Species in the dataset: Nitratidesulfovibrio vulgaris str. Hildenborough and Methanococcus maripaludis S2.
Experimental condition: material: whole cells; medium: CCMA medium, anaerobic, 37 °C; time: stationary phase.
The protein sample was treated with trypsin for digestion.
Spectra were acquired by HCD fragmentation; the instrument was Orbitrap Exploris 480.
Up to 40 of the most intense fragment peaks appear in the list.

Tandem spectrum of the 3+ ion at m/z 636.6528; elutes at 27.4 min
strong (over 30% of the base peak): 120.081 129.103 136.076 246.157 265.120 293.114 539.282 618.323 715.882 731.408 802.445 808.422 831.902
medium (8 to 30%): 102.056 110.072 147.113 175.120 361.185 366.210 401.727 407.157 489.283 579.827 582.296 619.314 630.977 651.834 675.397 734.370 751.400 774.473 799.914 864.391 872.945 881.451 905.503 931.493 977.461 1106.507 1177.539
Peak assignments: 246.157 y2, 136.076 immonium Y, 618.323 y5, 808.422 y14^2+, 265.120 a2, 802.445 y7, 731.408 y6, 293.114 b2, 715.882 y12^2+, 831.902 b14^2+, 539.282 y14^3+, 489.283 y4, 401.727 y7^2+, 931.493 y8, 175.120 y1, 751.400 y13^2+, 102.056 immonium E, 651.834 y11^2+, 872.945 y15^2+, 1177.539 b10, 361.185 y3, 407.157 b3, 630.977 p-17^3+, 977.461 b8, 366.210 y6^2+, 799.914 y14-17^2+, 582.296 y15^3+, 1106.507 b9
Ranking:
- YENAKEELEALEKDAR (confidence 99%)
Modifications: none
Monoisotopic mass: 1906.9272 Da
Bonds covered: 13 of 15
Organism: Nitratidesulfovibrio vulgaris
Neutral mass: 1906.937 Da
Stretches of unproven order: E6-L8